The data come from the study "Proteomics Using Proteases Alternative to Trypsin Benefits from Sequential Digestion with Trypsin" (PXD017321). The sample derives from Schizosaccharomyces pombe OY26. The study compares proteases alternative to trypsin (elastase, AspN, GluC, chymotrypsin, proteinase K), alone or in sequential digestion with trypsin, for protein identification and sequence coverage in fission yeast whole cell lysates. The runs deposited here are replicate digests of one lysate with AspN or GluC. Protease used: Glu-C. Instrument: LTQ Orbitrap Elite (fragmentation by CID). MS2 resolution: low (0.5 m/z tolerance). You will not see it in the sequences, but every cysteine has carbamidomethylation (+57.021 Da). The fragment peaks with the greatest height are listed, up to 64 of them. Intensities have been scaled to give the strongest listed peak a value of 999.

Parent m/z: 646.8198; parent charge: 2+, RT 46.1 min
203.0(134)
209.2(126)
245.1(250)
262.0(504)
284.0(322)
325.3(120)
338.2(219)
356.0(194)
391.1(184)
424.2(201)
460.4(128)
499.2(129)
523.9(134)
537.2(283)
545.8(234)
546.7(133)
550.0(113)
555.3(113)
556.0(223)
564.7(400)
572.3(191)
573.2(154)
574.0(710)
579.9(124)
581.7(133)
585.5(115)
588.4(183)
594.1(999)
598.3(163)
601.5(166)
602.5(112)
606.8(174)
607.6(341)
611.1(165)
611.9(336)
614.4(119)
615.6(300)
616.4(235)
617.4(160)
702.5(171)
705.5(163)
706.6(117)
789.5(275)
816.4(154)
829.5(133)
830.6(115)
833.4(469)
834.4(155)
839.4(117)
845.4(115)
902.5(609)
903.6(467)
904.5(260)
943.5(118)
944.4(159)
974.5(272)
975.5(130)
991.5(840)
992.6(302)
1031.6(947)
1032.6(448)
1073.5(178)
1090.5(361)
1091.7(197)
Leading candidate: TTVSAKNSLENE
Probability: 0.99
Formula: C52H89N15O23 | Theoretical neutral mass: 1291.6256 Da | Error: -0.4 ppm | Share of listed intensity explained: 44% | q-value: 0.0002 | From protein: GRIP and coiled-coil domain-containing protein C365.11 (SPBC365.11, Q9Y7X7) | Protein positions: 3-14 | Species: Schizosaccharomyces pombe | Precursor neutral mass: 1291.625 Da | Order taken from the database: N11-E12
Labelled peaks: b10 at 1031.6, y9 at 991.5, b9 at 902.5, y2 at 262.0, y7 at 833.4, b10 isotope at 1032.6, y10 at 1090.5, y9 isotope at 992.6, b8 at 789.5, y9-NH3 at 974.5, y8 at 904.5, y10^2 at 545.8, y10 isotope at 1091.7, y3 at 391.1, b6 at 588.4, y10-NH3 at 1073.5, b7 at 702.5, y7 isotope at 834.4, y7-NH3 at 816.4, b2 at 203.0, y9-NH3 isotope at 975.5, b5 at 460.4